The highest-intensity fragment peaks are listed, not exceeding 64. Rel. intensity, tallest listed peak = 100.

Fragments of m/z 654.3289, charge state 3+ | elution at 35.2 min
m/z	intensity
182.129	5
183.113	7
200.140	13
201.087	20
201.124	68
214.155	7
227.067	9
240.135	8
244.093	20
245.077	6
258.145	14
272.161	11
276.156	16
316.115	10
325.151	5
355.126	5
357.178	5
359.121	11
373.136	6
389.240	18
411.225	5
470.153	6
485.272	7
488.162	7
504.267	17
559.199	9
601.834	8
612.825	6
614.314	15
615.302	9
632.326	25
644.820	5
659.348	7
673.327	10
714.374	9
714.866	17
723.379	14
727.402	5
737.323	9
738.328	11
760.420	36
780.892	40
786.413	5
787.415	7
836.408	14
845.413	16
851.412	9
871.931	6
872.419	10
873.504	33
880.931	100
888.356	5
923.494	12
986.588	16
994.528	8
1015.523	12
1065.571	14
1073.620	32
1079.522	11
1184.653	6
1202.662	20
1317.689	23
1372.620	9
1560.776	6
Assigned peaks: b(2)-H2O = 183.113 | AE internal = 201.087 | b(2) = 201.124 | ED-H2O internal = 227.067 | DQ internal = 244.093 | ED internal = 245.077 | y(2)-H2O = 258.145 | b(3) = 272.161 | y(2) = 276.156 | AED internal = 316.115 | EDQ-H2O internal = 355.126 | QDL internal = 357.178 | DQD internal = 359.121 | EDQ internal = 373.136 | y(3) = 389.240 | LKQD internal = 485.272 | EDQD internal = 488.162 | y(4) = 504.267 | y(10) 2+ = 601.834 | y(5)-H2O = 614.314 | y(5)-NH3 = 615.302 | y(5) = 632.326 | y(11) 2+ = 659.348 | y(12)-H2O 2+ = 714.374 | y(12)-NH3 2+ = 714.866 | y(12) 2+ = 723.379 | y(6) = 760.420 | y(13) 2+ = 780.892 | y(14)-H2O 2+ = 836.408 | y(14) 2+ = 845.413 | y(15)-H2O 2+ = 871.931 | y(15)-NH3 2+ = 872.419 | y(7) = 873.504 | y(15) 2+ = 880.931 | b(8) = 888.356 | y(8) = 986.588 | y(9) = 1073.620 | y(10)-H2O = 1184.653 | y(10) = 1202.662 | y(11) = 1317.689 | y(13) = 1560.776
Peptide call: TVAEDQDESLLKQDLEK (prob. 0.99)
PTMs: none
Molecular formula: C82H137N21O34
Precursor mass error: +0.6 ppm
Bond coverage: 14 of 16
Organism: Chlorobaculum tepidum
Neutral mass: 1959.965 Da
Stretches of unproven order: T1-V2, E16-K17

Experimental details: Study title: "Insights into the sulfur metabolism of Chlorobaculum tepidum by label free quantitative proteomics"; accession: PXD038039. The sample analysed here came from Chlorobaculum tepidum TLS. The sample: material: extracellular sulfur globules; time: 20 hours post incubation. Peptides were generated by digestion with trypsin. For these spectra the fragmentation method was HCD.